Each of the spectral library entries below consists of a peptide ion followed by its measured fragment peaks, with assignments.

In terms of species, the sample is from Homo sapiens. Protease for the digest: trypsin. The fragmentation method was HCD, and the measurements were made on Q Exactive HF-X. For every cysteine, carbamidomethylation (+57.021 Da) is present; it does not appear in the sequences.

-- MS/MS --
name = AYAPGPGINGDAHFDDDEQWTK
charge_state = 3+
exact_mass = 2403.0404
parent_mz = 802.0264
| m/z | Rel. Int. | Ion |
| --- | --- | --- |
| 235.109 | 999 | b2 |
| 207.114 | 719 | a2 |
| 700.316 | 639 | y19+++ |
| 648.957 | 474 |  |
| 301.302 | 469 |  |
| 1049.960 | 440 | y19++ |
| 972.927 | 292 | y17++ |
| 306.147 | 256 | b3 |
| 1001.431 | 235 | y18++ |
| 136.077 | 213 | immonium Y |
| 696.303 | 194 | y11++ |
| 924.390 | 184 | y16++ |
| 248.163 | 182 | y2 |
| 724.323 | 170 | y20+++ isotope |
| 110.072 | 155 | immonium H |
| 155.083 | 153 | int(PG) |
| 129.104 | 142 | y1-H2O |
| 839.345 | 138 | y14++ |
| 159.093 | 135 | immonium W |
| 992.445 | 130 | y18-H2O++ |
| 691.345 | 129 | y5 |
| 147.114 | 120 | y1 |
| 924.910 | 118 |  |
| 643.279 | 117 |  |
| 212.104 | 114 | int(GPG) |
| 209.104 | 110 | int(AH) |
| 494.239 | 108 |  |
| 127.087 | 107 | int(PG-CO) |
| 782.332 | 105 | y13++ |
| 381.680 | 104 |  |
| 1183.494 | 102 | y9 |
| 663.377 | 100 |  |
| 1037.415 | 99 |  |
| 708.336 | 96 |  |
| 723.994 | 95 | y20+++ |
| 451.003 | 92 |  |
| 977.427 | 89 |  |
| 385.345 | 85 |  |
| 327.139 | 84 |  |
| 130.067 | 83 |  |
| 141.103 | 81 |  |
| 297.193 | 80 |  |
| 349.030 | 78 |  |
| 180.001 | 75 |  |
| 271.245 | 70 |  |
Match confidence: 0.99

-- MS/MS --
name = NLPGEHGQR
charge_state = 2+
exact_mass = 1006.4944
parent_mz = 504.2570
| m/z | Rel. Int. | Ion |
| --- | --- | --- |
| 390.691 | 999 | y7++ |
| 200.140 | 790 | a2 |
| 780.379 | 749 | y7 |
| 301.301 | 363 |  |
| 199.181 | 163 |  |
| 535.311 | 157 |  |
| 129.103 | 149 |  |
| 183.112 | 149 |  |
| 175.119 | 143 | y1 |
| 497.257 | 136 | y4 |
| 578.827 | 118 |  |
| 634.343 | 115 |  |
| 120.081 | 114 |  |
| 643.345 | 106 |  |
| 136.076 | 94 |  |
| 299.063 | 89 |  |
| 445.745 | 88 |  |
| 110.072 | 88 | immonium H |
| 683.327 | 87 | y6 |
| 227.175 | 83 |  |
| 155.118 | 81 |  |
| 416.036 | 80 |  |
| 228.137 | 79 | b2 |
| 480.758 | 78 |  |
| 360.200 | 77 | y3 |
| 626.311 | 76 | y5 |
| 473.710 | 76 |  |
| 634.834 | 71 |  |
| 648.404 | 71 |  |
| 699.884 | 67 |  |
| 167.056 | 65 |  |
| 456.227 | 59 |  |
| 282.051 | 56 |  |
| 381.685 | 53 | y7-H2O++ |
| 105.034 | 53 |  |
| 201.123 | 51 |  |
| 147.274 | 49 |  |
| 656.557 | 49 |  |
| 441.435 | 48 |  |
| 444.296 | 48 |  |
| 119.794 | 44 |  |
| 347.532 | 44 |  |
Match confidence: 0.99

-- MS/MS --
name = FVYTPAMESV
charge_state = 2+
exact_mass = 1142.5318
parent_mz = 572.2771
| m/z | Rel. Int. | Ion |
| --- | --- | --- |
| 205.120 | 999 | y2 |
| 219.151 | 726 | a2 |
| 120.082 | 677 | immonium F |
| 118.087 | 516 | y1 |
| 301.306 | 513 |  |
| 563.348 | 512 |  |
| 372.232 | 381 |  |
| 102.056 | 346 | immonium E |
| 247.146 | 335 | b2 |
| 136.076 | 326 | immonium Y |
| 460.241 | 313 |  |
| 159.114 | 292 |  |
| 187.145 | 289 |  |
| 562.848 | 289 |  |
| 104.054 | 287 | immonium M |
| 429.181 | 258 | int(PAME) |
| 300.138 | 241 | int(PAM) |
| 520.331 | 217 |  |
| 169.098 | 193 |  |
| 359.224 | 189 |  |
| 187.109 | 188 | y2-H2O |
| 261.092 | 187 |  |
| 521.326 | 187 |  |
| 350.221 | 175 |  |
| 1102.486 | 152 |  |
| 520.819 | 151 |  |
| 294.682 | 146 |  |
| 393.744 | 143 |  |
| 679.346 | 138 | b6 |
| 248.155 | 131 |  |
| 299.176 | 130 |  |
| 401.186 | 130 | int(TPAM) |
| 410.212 | 118 | b3 |
| 478.299 | 117 |  |
| 363.225 | 115 |  |
| 112.077 | 113 |  |
| 317.191 | 112 |  |
| 215.140 | 111 |  |
| 350.713 | 109 |  |
| 633.292 | 101 | y6 |
| 266.939 | 97 |  |
| 265.120 | 94 |  |
| 414.760 | 93 |  |
| 129.103 | 91 |  |
| 414.207 | 90 |  |
| 565.697 | 88 |  |
| 236.909 | 88 |  |
| 576.750 | 87 |  |
| 346.217 | 85 |  |
| 141.104 | 85 |  |
| 316.697 | 83 |  |
| 257.159 | 82 |  |
| 447.202 | 80 | y4-H2O |
| 825.002 | 79 |  |
| 185.131 | 72 |  |
Match confidence: 0.99

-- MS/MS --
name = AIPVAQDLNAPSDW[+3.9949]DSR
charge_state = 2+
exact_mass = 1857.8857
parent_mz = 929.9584
| m/z | Rel. Int. | Ion |
| --- | --- | --- |
| 866.370 | 999 | y7 |
| 169.135 | 717 | int(PV-CO) |
| 197.130 | 575 | int(PV) |
| 262.152 | 531 | y2 |
| 937.409 | 423 | y8 |
| 1051.451 | 410 | y9 |
| 838.393 | 407 |  |
| 268.167 | 371 | int(PVA) |
| 511.253 | 344 | int(PVAQD) |
| 1279.565 | 333 | y11 |
| 396.228 | 290 | int(PVAQ) |
| 837.903 | 289 | y15++ |
| 1164.528 | 275 | y10 |
| 1478.653 | 266 | y13 |
| 157.135 | 256 | a2 |
| 567.257 | 193 | y4 |
| 301.286 | 191 |  |
| 829.372 | 174 | y15-NH3++ |
| 315.134 | 167 | int(AQD) |
| 282.183 | 159 | b3 |
| 339.205 | 154 |  |
| 1407.615 | 143 | y12 |
| 290.136 | 112 |  |
| 1102.333 | 111 |  |
| 377.180 | 109 | y3 |
| 185.130 | 109 | b2 |
| 624.344 | 109 | int(PVAQDL) |
| 285.194 | 98 |  |
| 204.087 | 97 |  |
| 175.120 | 90 | y1 |
| 1408.645 | 89 |  |
| 138.056 | 85 |  |
| 769.304 | 83 |  |
| 613.304 | 82 |  |
| 1390.601 | 81 | y12-NH3 |
| 542.259 | 78 |  |
| 837.404 | 77 |  |
| 809.420 | 76 |  |
| 1034.431 | 74 | y9-NH3 |
| 465.246 | 69 |  |
| 836.910 | 69 |  |
| 682.289 | 68 | y5 |
| 1317.280 | 62 |  |
| 452.290 | 61 | b5 |
| 1130.495 | 58 |  |
| 163.519 | 56 |  |
| 113.230 | 53 |  |
| 120.181 | 51 |  |
Match confidence: 0.90

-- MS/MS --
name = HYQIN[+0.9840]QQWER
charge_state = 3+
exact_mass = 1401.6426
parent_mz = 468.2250
| m/z | Rel. Int. | Ion |
| --- | --- | --- |
| 175.120 | 999 | y1 |
| 411.180 | 979 | b3-H2O |
| 429.191 | 820 | b3 |
| 490.244 | 799 | y3 |
| 301.131 | 695 | b2 |
| 618.302 | 626 | y4 |
| 542.277 | 580 | b4 |
| 304.163 | 502 | y2 |
| 110.072 | 437 | immonium H |
| 662.414 | 403 |  |
| 133.062 | 385 |  |
| 660.408 | 362 |  |
| 131.119 | 337 |  |
| 159.092 | 328 | immonium W |
| 244.095 | 284 | int(N[+0.9840]Q) |
| 339.190 | 268 |  |
| 729.341 | 265 | y5-NH3 |
| 601.278 | 232 | y4-NH3 |
| 101.072 | 226 | immonium Q |
| 249.130 | 213 |  |
| 822.444 | 209 |  |
| 129.067 | 194 |  |
| 712.310 | 190 |  |
| 273.137 | 182 | a2 |
| 257.643 | 168 |  |
| 136.076 | 163 | immonium Y |
| 600.290 | 159 | y4-H2O |
| 300.651 | 147 | y4-H2O++ |
| 158.093 | 147 | y1-NH3 |
| 461.292 | 146 |  |
| 657.306 | 144 | b5 |
| 450.216 | 140 |  |
| 449.949 | 134 |  |
| 338.184 | 133 |  |
| 301.291 | 128 |  |
| 212.446 | 128 |  |
| 286.152 | 127 | y2-H2O |
| 129.103 | 126 |  |
| 120.081 | 118 |  |
| 514.277 | 113 | a4 |
| 559.354 | 112 |  |
| 237.112 | 110 | y3-NH3++ |
| 130.065 | 107 |  |
| 147.077 | 99 |  |
| 525.250 | 97 | b4-NH3 |
| 861.385 | 96 | y6 |
| 157.134 | 95 |  |
| 460.294 | 90 |  |
| 746.358 | 87 | y5 |
| 112.088 | 80 | immonium R-NH3 |
| 182.082 | 79 |  |
| 730.326 | 78 |  |
| 102.056 | 78 | immonium E |
| 147.114 | 78 |  |
| 298.119 | 78 |  |
| 364.680 | 77 | y5-H2O++ |
| 411.121 | 75 |  |
| 274.123 | 75 |  |
| 292.131 | 72 | int(YQ) |
| 226.084 | 71 |  |
| 433.191 | 67 |  |
| 402.719 | 63 |  |
| 183.115 | 63 |  |
| 216.100 | 61 | int(N[+0.9840]Q-CO) |
Match confidence: 0.99